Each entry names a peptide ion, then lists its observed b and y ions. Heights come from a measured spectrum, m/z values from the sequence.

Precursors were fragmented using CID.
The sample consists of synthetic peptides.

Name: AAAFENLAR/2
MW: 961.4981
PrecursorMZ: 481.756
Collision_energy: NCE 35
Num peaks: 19
143.081 100 b2+
175.119 120 y1+
214.119 280 b3+
246.156 290 y2+
301.666 20 y5++
359.240 110 y3+
361.187 210 b4+
375.201 160 y6++
410.719 819 y7++
446.238 160 y8++
473.283 779 y4+
490.230 50 b5+
602.326 999 y5+
604.273 60 b6+
717.357 130 b7+
749.394 839 y6+
788.394 80 b8+
820.431 799 y7+
891.468 20 y8+

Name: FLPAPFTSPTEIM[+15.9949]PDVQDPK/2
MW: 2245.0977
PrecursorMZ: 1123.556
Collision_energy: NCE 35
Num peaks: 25
429.250 20 b4+
487.251 10 y4+
586.320 30 y5+
673.371 20 b6+
693.334 10 y12++
774.419 30 b7+
798.399 120 y7+
861.451 50 b8+
909.435 360 y16++
945.435 80 y8+
958.503 20 b9+
993.480 999 y18++
1050.022 20 y19++
1058.519 70 y9+
1059.551 50 b10+
1187.561 10 y10+
1188.594 40 b11+
1288.609 10 y11+
1301.678 30 b12+
1385.662 170 y12+
1448.713 60 b13+
1472.694 70 y13+
1573.741 40 y14+
1759.861 10 b16+
1817.863 90 y16+

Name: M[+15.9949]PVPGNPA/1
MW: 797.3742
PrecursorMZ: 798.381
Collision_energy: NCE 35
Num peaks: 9
245.095 10 b2+
301.151 10 y3+
344.164 140 b3+
455.225 999 y5+
498.238 30 b5+
554.293 240 y6+
612.281 599 b6+
651.346 20 y7+
709.334 20 b7+

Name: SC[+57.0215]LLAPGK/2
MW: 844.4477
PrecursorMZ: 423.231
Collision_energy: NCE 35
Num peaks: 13
147.113 30 y1+
204.134 20 y2+
248.070 509 b2+
301.187 430 y3+
361.154 360 b3+
372.224 460 y4+
379.715 80 y7++
474.238 190 b4+
485.308 629 y5+
545.275 210 b5+
598.392 999 y6+
642.328 10 b6+
699.349 10 b7+

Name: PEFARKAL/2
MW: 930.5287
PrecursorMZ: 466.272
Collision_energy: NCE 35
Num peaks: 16
203.139 40 y2+
227.103 410 b2+
331.234 40 y3+
353.224 160 y6++
365.206 260 b6++
374.171 90 b3+
400.724 699 b7++
417.745 120 y7++
445.208 30 b4+
487.335 60 y4+
558.372 200 y5+
601.309 40 b5+
705.441 999 y6+
729.404 100 b6+
800.441 20 b7+
834.483 170 y7+

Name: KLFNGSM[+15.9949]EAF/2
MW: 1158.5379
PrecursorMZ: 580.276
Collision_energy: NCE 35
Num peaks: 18
166.086 80 y1+
237.123 80 y2+
242.186 20 b2+
366.166 30 y3+
389.255 150 b3+
462.218 210 b8++
497.737 999 b9++
503.298 60 b4+
513.201 40 y4+
560.319 40 b5+
600.233 20 y5+
647.351 50 b6+
657.255 50 y6+
771.298 150 y7+
794.387 70 b7+
918.366 40 y8+
923.429 220 b8+
994.466 689 b9+

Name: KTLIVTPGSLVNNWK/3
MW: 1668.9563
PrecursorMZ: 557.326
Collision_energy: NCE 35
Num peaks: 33
228.663 16 b4++
230.150 33 b2+
328.721 279 b6++
330.677 82 y5++
333.192 98 y2+
343.234 49 b3+
387.219 131 y6++
405.758 49 b8++
430.735 65 y7++
447.235 82 y3+
449.274 131 b9++
456.318 197 b4+
505.816 377 b10++
507.772 835 y9++
555.386 33 b5+
561.278 65 y4+
607.830 98 y11++
612.372 82 b12++
656.434 753 b6+
660.346 999 y5+
664.372 33 y12++
669.393 115 b13++
720.914 33 y13++
753.487 49 b7+
762.433 213 b14++
771.438 49 y14++
773.430 131 y6+
810.508 65 b8+
860.462 49 y7+
897.540 131 b9+
917.484 65 y8+
1010.624 115 b10+
1014.537 65 y9+

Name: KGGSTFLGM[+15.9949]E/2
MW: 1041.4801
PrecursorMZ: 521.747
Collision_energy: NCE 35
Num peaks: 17
148.060 10 y1+
243.145 10 b3+
295.096 110 y2+
330.177 20 b4+
352.117 410 y3+
374.703 30 b8++
431.225 80 b5+
448.221 290 b9++
465.201 360 y4+
578.293 360 b6+
612.270 130 y5+
691.377 999 b7+
713.317 50 y6+
748.399 240 b8+
800.349 20 y7+
857.371 20 y8+
895.434 430 b9+

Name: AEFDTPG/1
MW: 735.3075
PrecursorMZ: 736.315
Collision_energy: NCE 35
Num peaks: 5
348.155 10 b3+
463.182 20 b4+
536.235 40 y5+
564.230 999 b5+
661.283 10 b6+

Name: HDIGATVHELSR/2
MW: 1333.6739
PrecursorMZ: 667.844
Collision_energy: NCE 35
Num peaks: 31
253.093 491 b2+
262.151 65 y2+
298.145 33 b6++
347.680 377 b7++
366.177 197 b3+
370.706 16 y6++
375.235 131 y3+
421.230 33 y7++
423.199 65 b4+
456.749 33 y8++
480.730 33 b9++
485.259 82 y9++
494.236 180 b5+
504.278 279 y4+
537.272 49 b10++
541.801 246 y10++
580.788 16 b11++
595.283 82 b6+
599.315 459 y11++
641.337 426 y5+
694.352 115 b7+
740.405 197 y6+
831.411 65 b8+
841.453 360 y7+
912.490 131 y8+
960.453 98 b9+
969.511 934 y9+
1073.537 82 b10+
1082.595 999 y10+
1160.569 82 b11+
1197.622 213 y11+

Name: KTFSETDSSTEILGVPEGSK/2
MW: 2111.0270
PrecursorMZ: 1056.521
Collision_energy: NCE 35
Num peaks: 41
420.209 20 y4+
517.262 989 y5+
565.309 20 y11++
593.293 30 b5+
607.265 10 b11++
616.330 70 y6+
663.807 30 b12++
673.352 220 y7+
694.341 30 b6+
720.349 30 b13++
748.859 20 b14++
760.378 20 y15++
786.436 230 y8+
798.394 40 b15++
809.368 190 b7+
868.415 30 y17++
896.400 60 b8+
899.520 100 y9+
911.441 20 b17++
939.952 30 b18++
941.949 70 y18++
983.432 100 b9+
992.473 300 y19++
1028.562 909 y10+
1084.479 20 b10+
1129.610 80 y11+
1213.522 110 b11+
1216.642 80 y12+
1303.674 290 y13+
1326.606 200 b12+
1418.701 80 y14+
1439.690 290 b13+
1496.712 30 b14+
1519.749 80 y15+
1595.780 999 b15+
1648.791 30 y16+
1692.833 20 b16+
1735.823 30 y17+
1821.875 50 b17+
1882.892 20 y18+
1983.939 10 y19+

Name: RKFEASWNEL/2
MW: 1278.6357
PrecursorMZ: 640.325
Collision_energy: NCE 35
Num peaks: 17
261.145 20 y2+
285.203 30 b2+
375.187 50 y3+
432.272 40 b3+
453.235 30 b7++
510.257 100 b8++
561.314 330 b4+
562.275 70 y9++
574.778 999 b9++
632.352 190 b5+
648.299 10 y5+
719.336 170 y6+
848.378 30 y7+
905.463 370 b7+
995.447 20 y8+
1019.506 230 b8+
1148.548 20 b9+